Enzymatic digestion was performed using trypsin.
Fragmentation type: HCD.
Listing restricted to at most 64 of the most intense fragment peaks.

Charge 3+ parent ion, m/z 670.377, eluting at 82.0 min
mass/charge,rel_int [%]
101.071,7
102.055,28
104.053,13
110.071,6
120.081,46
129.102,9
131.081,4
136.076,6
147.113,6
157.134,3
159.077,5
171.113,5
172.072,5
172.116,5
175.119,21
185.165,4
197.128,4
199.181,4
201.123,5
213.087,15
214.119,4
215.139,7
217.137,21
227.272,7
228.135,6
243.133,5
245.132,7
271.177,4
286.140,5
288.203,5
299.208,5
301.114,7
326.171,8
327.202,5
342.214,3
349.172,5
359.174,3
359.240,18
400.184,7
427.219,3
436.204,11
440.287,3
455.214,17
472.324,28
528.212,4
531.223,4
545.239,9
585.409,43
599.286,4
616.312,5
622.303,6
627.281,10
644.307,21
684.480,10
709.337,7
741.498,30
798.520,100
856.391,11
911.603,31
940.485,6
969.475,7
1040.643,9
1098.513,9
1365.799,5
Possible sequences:
#1 MLNGEVPDLELGGVLIALR [0.99]
Modifications: none
Elemental formula: C89H153N23O27S
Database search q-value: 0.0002
Measured neutral mass: 2008.109 Da
Ions assigned: y8 (798.520), y5 (585.409), y9 (911.603), y7 (741.498), y4 (472.324), immonium E (102.055), y1 (175.119), a2 (217.137), b6 (644.307), y3 (359.240), PDLE internal (455.214), PD internal (213.087), immonium M (104.053), b8 (856.391), b6-17 (627.281), y6 (684.480), b5 (545.239), b10 (1098.513), y10 (1040.643), EVP internal (326.171), NGE internal (301.114), LE-28 internal (215.139), b2 (245.132), b9 (969.475), NGEV internal (400.184), LN internal (228.135), y2 (288.203), LE internal (243.133), LG internal (171.113), y13 (1365.799), LGGV internal (327.202), a6 (616.312), GEV internal (286.140), NG internal (172.072), VP internal (197.128), y2-17 (271.177), GGV internal (214.119), b5-17 (528.212), b3 (359.174), y3-17 (342.214)